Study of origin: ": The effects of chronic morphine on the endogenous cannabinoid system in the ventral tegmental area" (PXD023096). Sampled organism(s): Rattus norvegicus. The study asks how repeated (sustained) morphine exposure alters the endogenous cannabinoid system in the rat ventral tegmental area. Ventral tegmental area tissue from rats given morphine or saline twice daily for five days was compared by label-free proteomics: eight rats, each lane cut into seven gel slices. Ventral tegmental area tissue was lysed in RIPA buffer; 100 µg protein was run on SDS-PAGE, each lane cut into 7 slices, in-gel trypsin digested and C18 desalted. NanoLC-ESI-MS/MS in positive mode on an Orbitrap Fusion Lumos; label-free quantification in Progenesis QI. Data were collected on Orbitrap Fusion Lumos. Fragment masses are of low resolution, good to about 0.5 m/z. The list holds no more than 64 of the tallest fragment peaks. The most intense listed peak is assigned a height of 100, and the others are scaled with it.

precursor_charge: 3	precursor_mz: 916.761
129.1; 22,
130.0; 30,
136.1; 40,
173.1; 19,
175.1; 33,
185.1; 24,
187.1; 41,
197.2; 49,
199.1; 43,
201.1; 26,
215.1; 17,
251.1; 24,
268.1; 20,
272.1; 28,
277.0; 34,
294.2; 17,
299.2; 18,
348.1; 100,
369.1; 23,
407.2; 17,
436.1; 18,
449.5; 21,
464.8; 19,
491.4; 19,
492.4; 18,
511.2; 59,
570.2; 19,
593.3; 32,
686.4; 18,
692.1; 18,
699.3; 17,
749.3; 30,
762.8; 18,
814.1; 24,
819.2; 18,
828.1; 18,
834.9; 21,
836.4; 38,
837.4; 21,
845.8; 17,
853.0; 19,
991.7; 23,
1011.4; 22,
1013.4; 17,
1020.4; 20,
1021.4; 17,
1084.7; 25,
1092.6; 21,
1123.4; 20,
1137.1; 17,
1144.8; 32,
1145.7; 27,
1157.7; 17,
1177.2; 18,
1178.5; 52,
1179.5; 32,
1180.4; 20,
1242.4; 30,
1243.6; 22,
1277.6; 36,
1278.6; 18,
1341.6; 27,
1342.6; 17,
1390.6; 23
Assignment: unknown